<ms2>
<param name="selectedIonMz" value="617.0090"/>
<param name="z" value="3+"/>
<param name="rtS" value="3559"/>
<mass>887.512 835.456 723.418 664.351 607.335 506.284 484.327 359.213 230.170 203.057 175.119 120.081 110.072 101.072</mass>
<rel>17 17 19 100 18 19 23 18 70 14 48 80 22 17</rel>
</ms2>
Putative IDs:
1) [+229.1629]-EFTGLGQFQQPIVR: 0.99
Modifications: a TMT 6/10/11-plex tag on the N-terminus | Elemental formula: C82[13C]4H134N21[15N]O23 | Calculated mass: 1848.0097 Da | Precursor mass error: -2.4 ppm | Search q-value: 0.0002
Peak assignments:
- b4, 664.35
- imm F, 120.08
- cleaved tag, 230.17
- y1, 175.12
- y4, 484.33
- y6-NH3, 723.42
- b2, 506.28
- b3, 607.34
- b1, 359.21
- y7, 887.51
- imm Q, 101.07

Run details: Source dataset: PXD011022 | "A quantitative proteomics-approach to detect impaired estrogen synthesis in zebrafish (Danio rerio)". The sample derives from Danio rerio. The sample: material: testis; time: 21 days exposure. Protease: trypsin. Instrument = Q Exactive.